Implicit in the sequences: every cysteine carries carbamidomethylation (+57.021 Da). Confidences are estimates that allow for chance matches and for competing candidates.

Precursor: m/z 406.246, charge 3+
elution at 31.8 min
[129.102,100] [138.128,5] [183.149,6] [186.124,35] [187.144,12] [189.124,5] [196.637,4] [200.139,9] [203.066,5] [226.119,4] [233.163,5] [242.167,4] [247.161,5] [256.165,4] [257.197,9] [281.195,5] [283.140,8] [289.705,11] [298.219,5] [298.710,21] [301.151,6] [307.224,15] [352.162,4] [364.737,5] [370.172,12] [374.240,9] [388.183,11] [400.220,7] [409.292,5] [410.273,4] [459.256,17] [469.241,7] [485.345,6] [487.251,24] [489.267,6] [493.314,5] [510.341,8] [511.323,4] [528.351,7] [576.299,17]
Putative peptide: KAKVTISDGKVA 0.99
Modified residues: none; Chemical formula: C53H97N15O17; Monoisotopic mass: 1215.7187 Da; Explained intensity: 19%; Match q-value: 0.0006; Cleavage: one end was not made by the enzyme
Assignments: 189.12 -> y2, 374.24 -> y4, 489.27 -> y5, 576.30 -> y6, 200.14 -> b2, 528.35 -> b5, 364.74 -> b7++, 409.29 -> b4-H2O, 410.27 -> b4-NH3, 510.34 -> b5-H2O, 511.32 -> b5-NH3, 256.17 -> b5-NH3++

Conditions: The sample was digested using Asp-N. The spectra come from Orbitrap Exploris 480, and fragmentation was by HCD.